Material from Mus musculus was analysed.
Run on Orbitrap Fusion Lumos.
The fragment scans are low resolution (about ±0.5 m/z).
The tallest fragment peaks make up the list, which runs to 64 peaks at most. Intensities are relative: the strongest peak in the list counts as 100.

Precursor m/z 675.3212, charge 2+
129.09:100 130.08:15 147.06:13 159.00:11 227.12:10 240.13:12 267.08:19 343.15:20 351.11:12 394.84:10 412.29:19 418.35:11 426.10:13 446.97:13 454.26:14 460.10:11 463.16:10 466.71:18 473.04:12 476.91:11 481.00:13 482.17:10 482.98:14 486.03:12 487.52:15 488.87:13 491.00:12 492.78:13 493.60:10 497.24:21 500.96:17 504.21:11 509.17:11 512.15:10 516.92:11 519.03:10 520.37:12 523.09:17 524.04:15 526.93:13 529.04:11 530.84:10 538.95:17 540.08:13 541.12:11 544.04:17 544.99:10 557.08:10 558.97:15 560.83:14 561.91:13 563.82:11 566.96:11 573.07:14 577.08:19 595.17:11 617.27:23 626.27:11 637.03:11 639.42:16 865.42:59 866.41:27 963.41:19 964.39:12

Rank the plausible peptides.
EEKPEVQS[Phospho]PVK
Estimated probability: 0.99

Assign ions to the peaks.
129.09: y1-H2O | 865.42: y8-H3PO4 | 343.15: y3 | 963.41: y8 | 412.29: y4-H3PO4 | 639.42: y6-H3PO4 | 147.06: y1 | 964.39: y8 13C | 626.27: precursor-H3PO4^2 | 595.17: b5-H2O

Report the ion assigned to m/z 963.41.
Peak at m/z 963.41, assigned y8: the last 8 residues (PEVQSPVK), charge 1+.